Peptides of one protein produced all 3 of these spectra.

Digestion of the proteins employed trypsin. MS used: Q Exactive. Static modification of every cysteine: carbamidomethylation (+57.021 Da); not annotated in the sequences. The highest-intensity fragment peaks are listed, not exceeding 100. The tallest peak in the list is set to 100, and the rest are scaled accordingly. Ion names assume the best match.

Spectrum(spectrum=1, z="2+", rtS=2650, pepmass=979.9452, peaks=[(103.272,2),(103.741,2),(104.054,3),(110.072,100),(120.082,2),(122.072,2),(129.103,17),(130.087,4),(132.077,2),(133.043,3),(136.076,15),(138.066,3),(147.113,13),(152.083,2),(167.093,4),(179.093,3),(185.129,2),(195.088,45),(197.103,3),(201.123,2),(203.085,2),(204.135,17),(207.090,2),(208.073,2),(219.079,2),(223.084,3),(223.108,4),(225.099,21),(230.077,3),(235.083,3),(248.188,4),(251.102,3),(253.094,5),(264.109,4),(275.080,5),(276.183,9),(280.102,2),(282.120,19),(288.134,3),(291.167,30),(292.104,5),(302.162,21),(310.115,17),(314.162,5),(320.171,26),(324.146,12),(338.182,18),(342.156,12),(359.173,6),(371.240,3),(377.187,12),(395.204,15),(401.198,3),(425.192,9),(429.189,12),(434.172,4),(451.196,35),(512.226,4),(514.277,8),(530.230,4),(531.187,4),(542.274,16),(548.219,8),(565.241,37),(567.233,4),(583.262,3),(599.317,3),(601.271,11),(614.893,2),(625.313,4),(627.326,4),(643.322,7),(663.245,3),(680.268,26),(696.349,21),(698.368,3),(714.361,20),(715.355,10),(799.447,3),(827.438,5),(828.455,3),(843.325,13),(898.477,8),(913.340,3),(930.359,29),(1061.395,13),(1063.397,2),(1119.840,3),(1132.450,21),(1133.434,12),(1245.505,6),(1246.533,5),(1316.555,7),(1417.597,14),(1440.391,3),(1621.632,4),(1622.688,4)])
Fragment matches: 147.113 (y_1) | 204.135 (y_2) | 291.167 (y_3) | 451.196 (y_4) | 565.241 (y_5) | 680.268 (y_6) | 843.325 (y_7) | 930.359 (y_8) | 1061.395 (y_9) | 1132.450 (y_10) | 1245.505 (y_11) | 1316.555 (y_12) | 1417.597 (y_13) | 201.123 (b_2) | 338.182 (b_3) | 395.204 (b_4) | 542.274 (b_5) | 643.322 (b_6) | 714.361 (b_7) | 827.438 (b_8) | 898.477 (b_9) | 129.103 (y_1-H2O) | 130.087 (y_1-NH3) | 434.172 (y_4-NH3) | 548.219 (y_5-NH3) | 663.245 (y_6-NH3) | 913.340 (y_8-NH3) | 320.171 (b_3-H2O) | 377.187 (b_4-H2O) | 625.313 (b_6-H2O) | 696.349 (b_7-H2O) | 514.277 (a_5) | 799.447 (a_8) | 167.093 (internal HG-CO) | 185.129 (internal AI) | 195.088 (internal HG) | 197.103 (internal SH-CO) | 203.085 (internal AM) | 219.079 (internal MS) | 223.108 (internal SY-CO) | 225.099 (internal SH) | 230.077 (internal DN) | 251.102 (internal SY) | 264.109 (internal SHG-H2O) | 275.080 (internal NC) | 282.120 (internal SHG) | 342.156 (internal HGF) | 429.189 (internal SHGF) | 104.054 (imm. M) | 110.072 (imm. H) | 120.082 (imm. F) | 133.043 (imm. C(cam)) | 136.076 (imm. Y)
Candidate: ISHGFTAIAMSYDNCSGK
Conf.: 99%

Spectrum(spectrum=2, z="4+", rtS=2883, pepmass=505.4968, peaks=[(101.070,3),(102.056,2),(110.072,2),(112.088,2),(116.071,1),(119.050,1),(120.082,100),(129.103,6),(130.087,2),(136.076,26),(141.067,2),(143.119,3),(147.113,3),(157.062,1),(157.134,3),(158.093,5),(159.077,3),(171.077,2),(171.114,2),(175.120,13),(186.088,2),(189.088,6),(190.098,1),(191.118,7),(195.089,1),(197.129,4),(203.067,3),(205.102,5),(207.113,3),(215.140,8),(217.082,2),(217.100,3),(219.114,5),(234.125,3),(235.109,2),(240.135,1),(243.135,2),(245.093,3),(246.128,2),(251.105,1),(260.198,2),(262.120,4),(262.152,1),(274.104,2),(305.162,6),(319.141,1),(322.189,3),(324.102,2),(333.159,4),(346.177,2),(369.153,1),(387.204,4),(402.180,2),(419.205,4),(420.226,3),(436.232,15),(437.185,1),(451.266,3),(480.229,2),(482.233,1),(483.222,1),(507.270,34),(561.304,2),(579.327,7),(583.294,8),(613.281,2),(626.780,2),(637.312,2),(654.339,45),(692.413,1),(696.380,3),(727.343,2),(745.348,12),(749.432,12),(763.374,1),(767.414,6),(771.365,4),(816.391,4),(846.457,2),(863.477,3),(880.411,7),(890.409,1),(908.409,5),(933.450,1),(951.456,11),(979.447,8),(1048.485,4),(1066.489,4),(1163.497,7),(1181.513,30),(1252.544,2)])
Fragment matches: 175.120 (y_1) | 322.189 (y_2) | 436.232 (y_3) | 507.270 (y_4) | 654.339 (y_5) | 767.414 (y_6) | 217.082 (b_2) | 745.348 (b_6) | 908.409 (b_7) | 979.447 (b_8) | 1066.489 (b_9) | 1181.513 (b_10) | 1252.544 (b_11) | 626.780 (b_11^2) | 158.093 (y_1-NH3) | 305.162 (y_2-NH3) | 419.205 (y_3-NH3) | 637.312 (y_5-NH3) | 727.343 (b_6-H2O) | 890.409 (b_7-H2O) | 1048.485 (b_9-H2O) | 1163.497 (b_10-H2O) | 189.088 (a_2) | 951.456 (a_8) | 141.067 (internal AS-H2O) | 159.077 (internal AS) | 186.088 (internal AN) | 191.118 (internal FA-CO) | 203.067 (internal SD) | 207.113 (internal YA-CO) | 219.114 (internal FA) | 234.125 (internal NF-CO) | 235.109 (internal YA) | 262.120 (internal NF) | 274.104 (internal ASD) | 333.159 (internal FAN) | 480.229 (internal FANF) | 102.056 (imm. E) | 112.088 (imm. R-NH3) | 120.082 (imm. F) | 136.076 (imm. Y)
Candidate: SEKREDYASDAIFANFR
Conf.: 99%

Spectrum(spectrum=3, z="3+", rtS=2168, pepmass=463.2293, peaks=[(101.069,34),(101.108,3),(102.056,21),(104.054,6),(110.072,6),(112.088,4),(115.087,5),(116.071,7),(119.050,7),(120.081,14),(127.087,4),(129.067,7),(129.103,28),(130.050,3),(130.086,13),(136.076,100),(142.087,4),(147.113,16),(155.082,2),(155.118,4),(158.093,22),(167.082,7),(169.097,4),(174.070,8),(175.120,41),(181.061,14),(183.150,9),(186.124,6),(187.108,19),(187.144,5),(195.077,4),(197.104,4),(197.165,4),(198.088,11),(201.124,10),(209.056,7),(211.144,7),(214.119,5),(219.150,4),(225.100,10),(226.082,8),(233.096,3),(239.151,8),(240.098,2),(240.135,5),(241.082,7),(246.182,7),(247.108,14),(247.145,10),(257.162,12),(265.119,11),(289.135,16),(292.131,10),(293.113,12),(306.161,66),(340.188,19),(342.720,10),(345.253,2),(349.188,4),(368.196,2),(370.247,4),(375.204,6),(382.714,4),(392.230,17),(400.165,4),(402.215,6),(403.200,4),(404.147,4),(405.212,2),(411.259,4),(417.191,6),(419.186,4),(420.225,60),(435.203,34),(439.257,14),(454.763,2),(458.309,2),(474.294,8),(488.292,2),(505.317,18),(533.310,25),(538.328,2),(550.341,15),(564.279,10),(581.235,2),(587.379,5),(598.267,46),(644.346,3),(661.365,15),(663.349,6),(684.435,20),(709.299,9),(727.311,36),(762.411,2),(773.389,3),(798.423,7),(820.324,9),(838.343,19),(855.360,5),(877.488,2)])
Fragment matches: 175.120 (y_1) | 306.161 (y_2) | 435.203 (y_3) | 598.267 (y_4) | 727.311 (y_5) | 186.124 (b_2) | 257.162 (b_3) | 420.225 (b_4) | 533.310 (b_5) | 661.365 (b_6) | 158.093 (y_1-NH3) | 289.135 (y_2-NH3) | 417.191 (y_3-H2O) | 581.235 (y_4-NH3) | 709.299 (y_5-H2O) | 838.343 (y_6-NH3) | 419.186 (y_6-H2O^2) | 169.097 (b_2-NH3) | 239.151 (b_3-H2O) | 240.135 (b_3-NH3) | 402.215 (b_4-H2O) | 403.200 (b_4-NH3) | 644.346 (b_6-NH3) | 773.389 (b_7-NH3) | 101.108 (a_1) | 392.230 (a_4) | 505.317 (a_5) | 129.067 (internal GA) | 265.119 (internal EY-CO) | 292.131 (internal GAY) | 293.113 (internal EY) | 405.212 (internal YLQ) | 102.056 (imm. E) | 104.054 (imm. M) | 112.088 (imm. R-NH3) | 136.076 (imm. Y)
Candidate: KGAYLQEYEMR
Conf.: 99%
Further peaks fit a co-eluting peptide: QNPLEVVK, charge 2, m/z 463.77; its peaks: 147.113 (y_1) | 246.182 (y_2) | 345.253 (y_3) | 474.294 (y_4) | 587.379 (y_5) | 684.435 (y_6)

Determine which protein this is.
S-adenosyl-l-methionine hydroxide adenosyltransferase C-terminal domain-containing protein (HMPREF9195_00383, A0AA87TH62, Treponema medium).

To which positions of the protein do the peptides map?
ISHGFTAIAMSYDNCSGK (101-118), KGAYLQEYEMR (134-144), SEKREDYASDAIFANFR (149-165).

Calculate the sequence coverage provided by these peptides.
Residue count: 46 covered of 368 total (12%).